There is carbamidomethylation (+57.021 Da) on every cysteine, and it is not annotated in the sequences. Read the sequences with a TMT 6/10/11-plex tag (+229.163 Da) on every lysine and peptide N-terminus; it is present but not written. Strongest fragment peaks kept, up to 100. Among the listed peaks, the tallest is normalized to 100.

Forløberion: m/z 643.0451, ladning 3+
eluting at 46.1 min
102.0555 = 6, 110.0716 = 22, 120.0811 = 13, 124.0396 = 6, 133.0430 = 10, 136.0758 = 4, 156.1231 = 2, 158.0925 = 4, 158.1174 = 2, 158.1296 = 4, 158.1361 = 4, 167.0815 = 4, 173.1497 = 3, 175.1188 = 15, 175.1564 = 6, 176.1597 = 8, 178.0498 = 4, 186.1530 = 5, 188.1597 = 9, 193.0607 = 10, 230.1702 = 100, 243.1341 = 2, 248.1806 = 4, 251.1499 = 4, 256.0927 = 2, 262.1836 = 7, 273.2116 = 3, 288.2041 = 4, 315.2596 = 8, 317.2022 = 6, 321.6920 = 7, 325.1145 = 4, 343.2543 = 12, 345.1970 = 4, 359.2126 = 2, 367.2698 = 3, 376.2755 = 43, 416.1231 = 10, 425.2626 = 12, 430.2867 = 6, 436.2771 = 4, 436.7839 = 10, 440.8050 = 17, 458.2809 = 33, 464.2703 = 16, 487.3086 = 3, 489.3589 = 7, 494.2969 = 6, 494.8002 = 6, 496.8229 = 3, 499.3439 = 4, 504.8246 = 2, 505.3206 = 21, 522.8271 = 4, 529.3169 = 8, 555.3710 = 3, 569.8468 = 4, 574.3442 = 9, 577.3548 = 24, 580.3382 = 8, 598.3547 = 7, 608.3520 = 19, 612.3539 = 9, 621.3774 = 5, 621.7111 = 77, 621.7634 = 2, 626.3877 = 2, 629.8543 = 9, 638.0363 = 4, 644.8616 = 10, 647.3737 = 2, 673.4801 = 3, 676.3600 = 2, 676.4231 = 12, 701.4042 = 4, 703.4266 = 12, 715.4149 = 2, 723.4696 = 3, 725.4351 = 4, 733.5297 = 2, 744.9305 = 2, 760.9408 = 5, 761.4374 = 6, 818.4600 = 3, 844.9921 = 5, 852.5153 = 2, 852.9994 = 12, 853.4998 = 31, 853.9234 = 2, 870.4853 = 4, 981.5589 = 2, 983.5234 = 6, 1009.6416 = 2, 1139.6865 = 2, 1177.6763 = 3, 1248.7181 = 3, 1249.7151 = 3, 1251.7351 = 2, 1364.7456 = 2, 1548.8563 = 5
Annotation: 376.2755 y1 | 733.5297 y2 | 367.2698 y2^2+ | 440.8050 y3^2+ | 1009.6416 y4 | 505.3206 y4^2+ | 569.8468 y5^2+ | 626.3877 y6^2+ | 343.2543 b1 | 458.2809 b2 | 529.3169 b3 | 612.3539 b4-64 | 725.4351 b5-64 | 983.5234 b7-64 | 315.2596 a1 | 430.2867 a2 | 621.7111 prec-64^3+ | 102.0555 imm E | 120.0811 imm F | 230.1702 tag ion
Peptide: LDAM[+15.9949]LEEFKK
Confidence: 0.99
Close rivals: none in contention
Modifications: oxidation on M4 | Monoisotopic mass: 1926.1105 Da | Error: +1.6 ppm | Bonds covered: 9 of 9 | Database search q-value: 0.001 | Neutral mass: 1926.113 Da

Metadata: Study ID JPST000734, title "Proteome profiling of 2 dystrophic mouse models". The sample was obtained from Mus musculus. Sample conditions: strain: C57BL/6 background; material: tibialis anterior muscle; health: mixed: healthy and Duchenne muscular dystrophy models; multiplexed genotypes: wild type, mdx, mdx52 (3 mice each); fraction: IEF fraction 64. Peptides were generated by digestion with trypsin. The peptide ions were fragmented by HCD; the mass spectrometer was Q Exactive.